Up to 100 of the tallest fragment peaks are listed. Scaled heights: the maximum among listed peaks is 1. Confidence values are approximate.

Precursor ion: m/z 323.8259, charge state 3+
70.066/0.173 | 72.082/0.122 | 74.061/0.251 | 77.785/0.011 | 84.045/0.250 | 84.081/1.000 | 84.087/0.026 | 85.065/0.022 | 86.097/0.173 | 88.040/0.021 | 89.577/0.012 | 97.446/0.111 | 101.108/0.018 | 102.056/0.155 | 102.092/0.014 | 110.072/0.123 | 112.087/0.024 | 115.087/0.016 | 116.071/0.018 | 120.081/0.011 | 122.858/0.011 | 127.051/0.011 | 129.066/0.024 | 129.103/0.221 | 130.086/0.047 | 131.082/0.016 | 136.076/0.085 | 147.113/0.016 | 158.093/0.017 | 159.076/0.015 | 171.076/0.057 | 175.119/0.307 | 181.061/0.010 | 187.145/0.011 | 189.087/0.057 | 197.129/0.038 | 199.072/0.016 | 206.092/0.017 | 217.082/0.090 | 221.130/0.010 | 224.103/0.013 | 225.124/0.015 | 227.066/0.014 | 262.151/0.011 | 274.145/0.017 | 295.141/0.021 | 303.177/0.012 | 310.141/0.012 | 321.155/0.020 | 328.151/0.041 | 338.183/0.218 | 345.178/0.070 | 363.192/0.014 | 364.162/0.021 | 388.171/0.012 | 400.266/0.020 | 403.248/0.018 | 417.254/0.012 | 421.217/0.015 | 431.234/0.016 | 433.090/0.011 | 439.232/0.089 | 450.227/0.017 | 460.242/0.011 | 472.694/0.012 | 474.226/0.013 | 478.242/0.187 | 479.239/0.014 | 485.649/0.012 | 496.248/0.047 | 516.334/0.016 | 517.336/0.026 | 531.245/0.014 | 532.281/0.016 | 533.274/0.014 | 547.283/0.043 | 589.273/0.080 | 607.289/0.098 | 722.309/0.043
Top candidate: KTDEGTYR (0.99)
Modified residues: none | Theoretical neutral mass: 968.4563 Da | Precursor error: -0.5 ppm | Explained intensity: 60% | Backbone bonds with an ion: 5 of 7 | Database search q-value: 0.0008 | Protein match: Neural cell adhesion molecule 1 (Ncam1, P13595) | Protein's organism: Mus musculus | Stretches of unproven order: K1-D3
Fragment ions:
74.061  T immonium
84.045  E-H2O immonium
84.081  K-NH3 immonium
88.040  D immonium
101.108  a1+
102.056  E immonium
112.087  R-NH3 immonium
136.076  Y immonium
158.093  y1-NH3+
175.119  y1+
321.155  y2-NH3+
328.151  b3-NH3+
338.183  y2+
345.178  b3+
421.217  y3-H2O+
439.232  y3+
474.226  b4+
478.242  y4-H2O+
496.248  y4+
531.245  b5+
607.289  y5-H2O+
722.309  y6-H2O+

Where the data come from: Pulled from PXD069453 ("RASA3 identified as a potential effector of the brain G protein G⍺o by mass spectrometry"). Sample from Mus musculus. Conditions of this sample: material: whole brain lysate immunoprecipitate; treatment: anti-Gαo IP, GTPγS; dose: 100 µM nucleotide; extract: gel plug in-gel tryptic digest. The peptides come from proteins digested with trypsin. Recorded with HCD fragmentation (instrument: Q Exactive Plus).